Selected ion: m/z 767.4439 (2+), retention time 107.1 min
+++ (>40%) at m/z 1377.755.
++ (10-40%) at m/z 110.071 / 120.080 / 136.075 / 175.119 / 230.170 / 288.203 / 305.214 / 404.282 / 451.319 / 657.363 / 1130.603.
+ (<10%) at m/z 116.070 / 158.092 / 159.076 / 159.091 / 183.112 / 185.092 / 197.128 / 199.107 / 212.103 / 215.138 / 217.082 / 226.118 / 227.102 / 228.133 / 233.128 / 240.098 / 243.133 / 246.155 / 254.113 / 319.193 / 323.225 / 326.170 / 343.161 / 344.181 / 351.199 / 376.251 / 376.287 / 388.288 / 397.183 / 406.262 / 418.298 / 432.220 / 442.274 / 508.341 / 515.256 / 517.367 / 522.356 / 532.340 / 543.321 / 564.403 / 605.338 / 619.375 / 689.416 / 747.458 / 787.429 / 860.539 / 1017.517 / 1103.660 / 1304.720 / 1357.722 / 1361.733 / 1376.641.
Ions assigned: y1 +R = 175.12; y3 +QE = 432.22; y6 +LLE = 787.43; y8 +TE = 1017.52; y9 +L = 1130.60; b1 +[TMTpro]-V = 404.28; b2 +L = 517.37; b4 +TE = 747.46; b5 +L = 860.54; y1-NH3 = 158.09; a1 = 376.29; internal-LTE-H2O = 326.17; internal-LTE = 344.18; intact tag = 305.21
Peptide: [TMTpro]-VLTELLEQER (confidence 99%)
Modified residues: a TMTpro tag on the N-terminus
Chemical formula: C61[13C]7H117N15[15N]2O22
Calculated mass: 1532.8735 Da
Precursor error: -0.1 ppm
Matched intensity: 26%
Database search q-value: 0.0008
Protein: Treacle protein (Tcof1, O08784)
Residues: 1162-1171
Measured neutral mass: 1532.873 Da

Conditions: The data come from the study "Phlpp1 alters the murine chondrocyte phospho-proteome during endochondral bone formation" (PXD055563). The sample comes from Mus musculus. Conditions of this sample: material: chondrocytes; extract: total protein (unenriched); fraction: 05. Digestion enzyme: trypsin. The instrument used was Orbitrap Fusion Lumos.